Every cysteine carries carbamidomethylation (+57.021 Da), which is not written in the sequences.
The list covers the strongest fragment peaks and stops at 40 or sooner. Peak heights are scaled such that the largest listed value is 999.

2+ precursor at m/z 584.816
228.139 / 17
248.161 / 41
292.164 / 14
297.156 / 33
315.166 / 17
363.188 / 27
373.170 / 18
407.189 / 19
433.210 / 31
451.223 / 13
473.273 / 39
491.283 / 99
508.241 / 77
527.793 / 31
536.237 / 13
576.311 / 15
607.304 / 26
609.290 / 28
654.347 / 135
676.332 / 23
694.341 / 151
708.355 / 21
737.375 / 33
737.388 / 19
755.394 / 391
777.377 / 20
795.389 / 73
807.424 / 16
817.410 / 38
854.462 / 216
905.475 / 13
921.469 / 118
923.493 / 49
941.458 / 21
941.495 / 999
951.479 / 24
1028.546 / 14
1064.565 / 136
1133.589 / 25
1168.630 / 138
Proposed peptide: NISVTYKDTK
How sure: 99%
PTMs: none | Chemical formula: C51H85N13O18 | Calculated mass: 1167.6136 Da | Share of listed intensity explained: 76% | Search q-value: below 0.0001 | Organism: Chryseobacterium nematophagum | Residues whose order the peaks leave open: T9-K10
Fragment annotation:
228.139 / 17 (?)
248.161 / 41 (y2)
292.164 / 14 (YK internal)
297.156 / 33 (b3-H2O)
315.166 / 17 (b3)
363.188 / 27 (y3)
373.170 / 18 (?)
407.189 / 19 (?)
433.210 / 31 (?)
451.223 / 13 (SVTY internal)
473.273 / 39 (y4-H2O)
491.283 / 99 (y4)
508.241 / 77 (TYKD internal)
527.793 / 31 (y9++)
536.237 / 13 (?)
576.311 / 15 (?)
607.304 / 26 (?)
609.290 / 28 (?)
654.347 / 135 (y5)
676.332 / 23 (?)
694.341 / 151 (?)
708.355 / 21 (?)
737.375 / 33 (?)
737.388 / 19 (y6-H2O)
755.394 / 391 (y6)
777.377 / 20 (?)
795.389 / 73 (?)
807.424 / 16 (?)
817.410 / 38 (?)
854.462 / 216 (y7)
905.475 / 13 (?)
921.469 / 118 (b8)
923.493 / 49 (y8-H2O)
941.458 / 21 (?)
941.495 / 999 (y8)
951.479 / 24 (?)
1028.546 / 14 (?)
1064.565 / 136 (?)
1133.589 / 25 (?)
1168.630 / 138 (prec)

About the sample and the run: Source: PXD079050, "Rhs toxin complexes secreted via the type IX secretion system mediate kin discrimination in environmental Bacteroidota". The biological material was derived from Chryseobacterium nematophagum. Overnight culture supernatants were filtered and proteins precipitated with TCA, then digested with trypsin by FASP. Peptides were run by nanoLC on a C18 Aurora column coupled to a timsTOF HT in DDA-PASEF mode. The sample: material: culture supernatant (secreted proteins); time: overnight culture; extract: TCA precipitation. Digestion of the proteins employed trypsin. Run on timsTOF HT.